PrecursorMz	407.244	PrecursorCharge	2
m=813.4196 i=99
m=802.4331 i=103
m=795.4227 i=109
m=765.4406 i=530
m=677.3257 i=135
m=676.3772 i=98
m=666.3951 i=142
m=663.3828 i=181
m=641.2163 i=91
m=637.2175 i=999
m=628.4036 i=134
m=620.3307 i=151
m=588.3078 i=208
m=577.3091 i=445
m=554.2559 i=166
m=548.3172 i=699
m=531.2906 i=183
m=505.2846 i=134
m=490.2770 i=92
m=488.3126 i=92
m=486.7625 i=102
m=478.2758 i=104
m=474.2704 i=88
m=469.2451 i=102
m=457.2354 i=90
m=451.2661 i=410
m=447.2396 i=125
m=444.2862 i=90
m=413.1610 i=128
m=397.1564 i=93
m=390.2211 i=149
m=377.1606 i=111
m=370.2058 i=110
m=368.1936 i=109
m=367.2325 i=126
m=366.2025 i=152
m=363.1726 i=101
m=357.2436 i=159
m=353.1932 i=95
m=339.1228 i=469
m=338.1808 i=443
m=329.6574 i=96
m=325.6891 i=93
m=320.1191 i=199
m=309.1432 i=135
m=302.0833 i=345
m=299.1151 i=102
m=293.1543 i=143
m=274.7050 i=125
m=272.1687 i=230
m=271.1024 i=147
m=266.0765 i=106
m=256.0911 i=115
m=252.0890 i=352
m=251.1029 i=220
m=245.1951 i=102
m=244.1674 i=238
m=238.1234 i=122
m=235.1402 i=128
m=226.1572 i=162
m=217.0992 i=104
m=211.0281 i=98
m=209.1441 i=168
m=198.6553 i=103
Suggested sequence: NAALSLPK
Posterior probability: 0.90
Alternatives: nothing close
Elemental formula: C36H64N10O11
Share of listed intensity explained: 7%
Bonds covered: 4 of 7
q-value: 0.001
Protein match: tRNA-splicing endonuclease subunit SEN54 (SEN54, Q02825)
Location: 42-49
Taxon: Saccharomyces cerevisiae
Observed mass: 812.473 Da
Order taken from the database: N1-A2, A3-L4, P7-K8
Annotated peaks: y2 = 244.1674; y3 = 357.2436; y4 = 444.2862; y6 = 628.4036; b4 = 370.2058; b5 = 457.2354

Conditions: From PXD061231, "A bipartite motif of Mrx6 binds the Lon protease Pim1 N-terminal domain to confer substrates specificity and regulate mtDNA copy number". This sample is of Saccharomyces cerevisiae origin. Proteolysis was carried out with trypsin. Instrument for these spectra: impact II. Fragment peaks have been charge-reduced to 1+ wherever their charge could be determined.